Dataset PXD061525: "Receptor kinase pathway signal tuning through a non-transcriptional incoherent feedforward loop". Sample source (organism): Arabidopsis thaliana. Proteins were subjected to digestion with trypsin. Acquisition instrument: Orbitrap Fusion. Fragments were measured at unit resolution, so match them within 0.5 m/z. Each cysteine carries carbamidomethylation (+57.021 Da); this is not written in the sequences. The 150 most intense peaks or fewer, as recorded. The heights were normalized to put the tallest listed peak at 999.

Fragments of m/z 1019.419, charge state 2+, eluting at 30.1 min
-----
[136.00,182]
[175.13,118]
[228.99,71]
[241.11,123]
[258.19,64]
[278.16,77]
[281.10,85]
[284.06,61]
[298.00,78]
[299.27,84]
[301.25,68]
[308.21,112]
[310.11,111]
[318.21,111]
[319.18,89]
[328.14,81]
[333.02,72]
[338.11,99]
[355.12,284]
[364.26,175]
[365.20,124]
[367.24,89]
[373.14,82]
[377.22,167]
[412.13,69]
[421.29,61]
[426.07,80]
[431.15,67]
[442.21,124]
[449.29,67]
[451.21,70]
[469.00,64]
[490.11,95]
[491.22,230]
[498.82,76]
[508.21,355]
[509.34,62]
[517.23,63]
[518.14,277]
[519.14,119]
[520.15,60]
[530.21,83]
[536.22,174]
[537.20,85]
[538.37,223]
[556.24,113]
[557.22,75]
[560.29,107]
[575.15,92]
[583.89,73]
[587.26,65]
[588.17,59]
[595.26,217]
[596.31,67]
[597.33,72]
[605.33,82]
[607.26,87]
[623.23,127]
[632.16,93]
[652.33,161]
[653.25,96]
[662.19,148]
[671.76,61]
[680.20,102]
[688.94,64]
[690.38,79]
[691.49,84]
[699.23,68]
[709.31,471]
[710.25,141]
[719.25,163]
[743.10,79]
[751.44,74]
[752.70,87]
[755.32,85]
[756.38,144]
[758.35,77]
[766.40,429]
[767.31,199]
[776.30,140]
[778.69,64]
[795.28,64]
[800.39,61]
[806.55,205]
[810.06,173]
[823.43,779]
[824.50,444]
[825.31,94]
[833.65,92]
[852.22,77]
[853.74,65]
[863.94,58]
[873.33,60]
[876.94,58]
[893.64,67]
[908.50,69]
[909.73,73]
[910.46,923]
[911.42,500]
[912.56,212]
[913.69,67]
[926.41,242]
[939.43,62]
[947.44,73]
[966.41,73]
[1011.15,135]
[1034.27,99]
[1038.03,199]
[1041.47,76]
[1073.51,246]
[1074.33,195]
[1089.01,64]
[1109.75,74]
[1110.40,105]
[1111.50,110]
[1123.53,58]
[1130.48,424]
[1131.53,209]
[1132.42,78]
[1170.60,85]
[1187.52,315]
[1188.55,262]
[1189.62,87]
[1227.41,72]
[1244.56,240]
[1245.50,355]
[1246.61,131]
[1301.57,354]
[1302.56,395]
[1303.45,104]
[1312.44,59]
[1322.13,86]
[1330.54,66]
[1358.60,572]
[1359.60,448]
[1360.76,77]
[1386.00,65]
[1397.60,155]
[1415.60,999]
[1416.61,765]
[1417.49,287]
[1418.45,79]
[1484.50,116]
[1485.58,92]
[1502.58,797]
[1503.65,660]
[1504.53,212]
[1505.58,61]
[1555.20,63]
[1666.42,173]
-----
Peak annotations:
910.46,a8
709.31,b15 2+
766.40,b17 2+
175.13,y1
318.21,y2-NH3
607.26,b5
Candidate peptides:
1) M(+15.99)TTKECGNHGGGGGGGGTACR | 90%
Modifications: oxidation on M1; Elemental formula: C75H124N30O31S3; Theoretical neutral mass: 2036.8211 Da; Share of listed intensity explained: 9%; Cleavages seen: 4 of 20; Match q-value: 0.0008; Measured neutral mass: 2036.823 Da